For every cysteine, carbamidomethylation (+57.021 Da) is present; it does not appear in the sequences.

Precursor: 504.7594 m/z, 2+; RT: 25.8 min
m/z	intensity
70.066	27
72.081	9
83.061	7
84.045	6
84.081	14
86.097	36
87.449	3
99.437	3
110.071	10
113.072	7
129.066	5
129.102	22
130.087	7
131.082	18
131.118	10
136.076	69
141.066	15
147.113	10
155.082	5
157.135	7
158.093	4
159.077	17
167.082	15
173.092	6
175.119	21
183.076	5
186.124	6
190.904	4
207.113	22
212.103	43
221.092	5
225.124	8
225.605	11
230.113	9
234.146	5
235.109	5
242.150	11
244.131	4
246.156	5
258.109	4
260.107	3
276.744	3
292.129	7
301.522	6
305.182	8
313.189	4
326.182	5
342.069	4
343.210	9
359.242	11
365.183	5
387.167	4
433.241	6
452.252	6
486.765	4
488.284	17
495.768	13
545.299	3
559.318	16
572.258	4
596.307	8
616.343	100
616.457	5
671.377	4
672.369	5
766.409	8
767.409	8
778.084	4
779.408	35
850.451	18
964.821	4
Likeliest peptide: ASAYGAEIAR
How sure: near certain, 99%
Monoisotopic mass: 1007.5036 Da
Precursor mass error: +0.6 ppm
Matched intensity: 58%
Protein match: Argininosuccinate synthase (argG, A0ABY6IEV7)
Position in protein: 60-69
Protein's organism: Streptomyces peucetius
Order taken from the database: A1-S2
Peak annotations:
m/z 616.34: y6
m/z 136.08: immonium Y
m/z 212.10: b3-18
m/z 86.10: immonium L/I
m/z 779.41: y7
m/z 207.11: int AY-28
m/z 175.12: y1
m/z 131.08: a2
m/z 850.45: y8
m/z 159.08: b2
m/z 488.28: y4
m/z 559.32: y5
m/z 141.07: b2-18
m/z 359.24: y3
m/z 230.11: b3
m/z 292.13: int AYG
m/z 84.05: immonium E-18
m/z 129.07: int GA
m/z 235.11: int AY
m/z 246.16: y2
m/z 221.09: int YG
m/z 258.11: int GAE
m/z 158.09: y1-17

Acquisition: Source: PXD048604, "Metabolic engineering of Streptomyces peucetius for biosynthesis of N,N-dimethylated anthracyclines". The sample comes from Streptomyces peucetius subsp. caesius. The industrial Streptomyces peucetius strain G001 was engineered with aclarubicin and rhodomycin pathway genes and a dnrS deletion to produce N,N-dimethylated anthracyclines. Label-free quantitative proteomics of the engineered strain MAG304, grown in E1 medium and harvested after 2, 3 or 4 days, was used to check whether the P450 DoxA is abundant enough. Digested with trypsin. Mass spectrometer: Q Exactive HF. Fragmentation method: HCD.